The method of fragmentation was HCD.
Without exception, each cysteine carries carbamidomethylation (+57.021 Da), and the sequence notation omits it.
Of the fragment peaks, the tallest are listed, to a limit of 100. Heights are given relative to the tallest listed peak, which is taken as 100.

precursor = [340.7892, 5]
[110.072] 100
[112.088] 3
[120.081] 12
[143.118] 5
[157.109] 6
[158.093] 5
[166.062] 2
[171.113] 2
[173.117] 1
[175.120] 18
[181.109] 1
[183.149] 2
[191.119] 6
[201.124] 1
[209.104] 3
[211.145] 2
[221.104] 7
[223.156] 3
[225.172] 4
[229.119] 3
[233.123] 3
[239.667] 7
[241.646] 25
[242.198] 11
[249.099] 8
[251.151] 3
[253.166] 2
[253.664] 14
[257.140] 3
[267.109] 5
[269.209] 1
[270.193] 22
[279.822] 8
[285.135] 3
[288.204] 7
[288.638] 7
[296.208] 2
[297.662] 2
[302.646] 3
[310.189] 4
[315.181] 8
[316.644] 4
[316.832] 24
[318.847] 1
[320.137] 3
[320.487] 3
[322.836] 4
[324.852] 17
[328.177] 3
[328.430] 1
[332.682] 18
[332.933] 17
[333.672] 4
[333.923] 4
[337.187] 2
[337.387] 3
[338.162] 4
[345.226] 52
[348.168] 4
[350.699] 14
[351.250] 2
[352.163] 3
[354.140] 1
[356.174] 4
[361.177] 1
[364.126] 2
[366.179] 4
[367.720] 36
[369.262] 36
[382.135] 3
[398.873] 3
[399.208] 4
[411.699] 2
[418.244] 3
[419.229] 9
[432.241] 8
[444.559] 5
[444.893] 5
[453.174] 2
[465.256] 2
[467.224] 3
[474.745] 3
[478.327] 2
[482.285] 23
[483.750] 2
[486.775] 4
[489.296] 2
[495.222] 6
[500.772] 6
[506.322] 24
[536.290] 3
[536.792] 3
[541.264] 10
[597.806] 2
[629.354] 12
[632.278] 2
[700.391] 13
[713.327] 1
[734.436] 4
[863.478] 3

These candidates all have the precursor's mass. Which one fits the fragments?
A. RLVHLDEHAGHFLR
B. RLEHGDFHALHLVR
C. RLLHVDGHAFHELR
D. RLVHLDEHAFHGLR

Result: D, RLVHLDEHAFHGLR. Matched b and y ions by option: 25 for A, 3 for B, 9 for C and 29 for D.

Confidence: firm, 99%
Fragment assignments: 110.072 = immonium H, 345.226 = y3, 369.262 = b3, 367.720 = b6^2, 241.646 = y4^2, 506.322 = b4, 482.285 = y4, 270.193 = b2, 175.120 = y1, 253.664 = b4^2, 350.699 = y6^2, 700.391 = y6, 629.354 = y5, 120.081 = immonium F, 242.198 = a2, 541.264 = y9^2, 419.229 = y7^2, 279.822 = y7^3, 432.241 = b7^2, 249.099 = int. EH-18, 315.181 = y5^2, 288.204 = y2, 157.109 = y1-18, 500.772 = b8^2, 495.222 = int. HLDE, 444.893 = y11^3 M+1, 143.118 = int. GL-28, 444.559 = y11^3, 267.109 = int. EH, 158.093 = y1-17, 366.179 = int. HLD, 322.836 = y8^3, 734.436 = b6, 356.174 = int. HAF, 399.208 = y10^3 M+1, 398.873 = y10^3, 474.745 = y8-18^2, 536.792 = b9^2 M+1, 209.104 = int. HA, 257.140 = int. FH-28, 382.135 = int. DEH, 285.135 = int. FH, 112.088 = immonium R-17, 863.478 = b7, 251.151 = int. HL, 536.290 = b9^2, 229.119 = int. LD, 337.387 = parent-17^5, 223.156 = int. HL-28, 483.750 = y8^2, 478.327 = a4, 253.166 = b2-17, 453.174 = int. DEHA, 597.806 = y10^2, 465.256 = y4-17, 364.126 = int. DEH-18, 351.250 = b3-18, 337.187 = parent-18^5, 489.296 = b4-17, 171.113 = int. GL, 173.117 = y3^2, 181.109 = int. HA-28, 361.177 = y9^3, 201.124 = int. LD-28